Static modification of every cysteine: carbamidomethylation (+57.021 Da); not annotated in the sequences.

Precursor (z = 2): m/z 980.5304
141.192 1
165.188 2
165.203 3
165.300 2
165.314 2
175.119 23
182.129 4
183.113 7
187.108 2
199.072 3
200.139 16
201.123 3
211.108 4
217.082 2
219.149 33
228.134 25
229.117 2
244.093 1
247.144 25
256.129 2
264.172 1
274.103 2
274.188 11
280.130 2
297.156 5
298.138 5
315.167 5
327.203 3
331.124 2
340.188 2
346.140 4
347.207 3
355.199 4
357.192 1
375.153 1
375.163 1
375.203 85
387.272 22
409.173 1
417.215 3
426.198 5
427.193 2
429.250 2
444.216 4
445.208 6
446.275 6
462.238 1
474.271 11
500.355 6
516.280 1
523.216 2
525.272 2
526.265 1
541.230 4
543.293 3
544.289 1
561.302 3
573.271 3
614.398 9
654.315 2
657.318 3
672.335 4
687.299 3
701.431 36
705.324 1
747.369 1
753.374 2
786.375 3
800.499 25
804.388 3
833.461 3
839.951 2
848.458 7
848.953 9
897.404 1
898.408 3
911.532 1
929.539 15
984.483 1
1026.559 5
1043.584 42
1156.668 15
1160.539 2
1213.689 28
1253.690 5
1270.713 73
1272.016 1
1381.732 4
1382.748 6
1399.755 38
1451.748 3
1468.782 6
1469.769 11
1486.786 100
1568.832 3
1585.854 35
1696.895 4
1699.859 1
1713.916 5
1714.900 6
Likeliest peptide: FVQVSEGGLNEVSNILVR - 99%
Modifications: none | Monoisotopic mass: 1959.0425 Da | Explained intensity: 87% | Bonds covered: 16 of 17 | Measured neutral mass: 1959.046 Da | Order not fixed by the main ion series: F1-V2
Fragment annotation: y14 (1486.786), b3 (375.203), y12 (1270.713), y9 (1043.584), y13 (1399.755), y6 (701.431), y15 (1585.854), a2 (219.149), y11 (1213.689), b2 (247.144), y7 (800.499), int VQ (228.134), y1 (175.119), y3 (387.272), int VQ-CO (200.139), y10 (1156.668), y8 (929.539), y14-NH3 (1469.769), b4 (474.271), y2 (274.188), y16-NH3++ (848.953), y5 (614.398), y16-H2O++ (848.458), y14-H2O (1468.782), y4 (500.355), a4 (446.275), int QVS (315.167), int QVS-H2O (297.156), y16 (1713.916), y9-NH3 (1026.559), y12-NH3 (1253.690), b6-H2O (672.335), y16-NH3 (1696.895), y13-H2O (1381.732), int EV-H2O (211.108), b5-H2O (543.293), y15-NH3 (1568.832), int SE-H2O (199.072), int VQV (327.203), b5 (561.302), b8-H2O (786.375), a3 (347.207), int EV-CO (201.123), b8 (804.388), int SEGG (331.124), int EV (229.117), int VS (187.108), int SEG (274.103), int SE (217.082), y8-H2O (911.532), int NE (244.093), b3-H2O (357.192), b7 (747.369)

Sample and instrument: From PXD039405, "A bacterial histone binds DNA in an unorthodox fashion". Sample conditions: organism: Bdellovibrio bacteriovorus; material: cells; extract: whole cell extract; method: Q Exactive, HCD, 120 min gradient. Proteins were subjected to digestion with trypsin. The peptide ions were fragmented by HCD.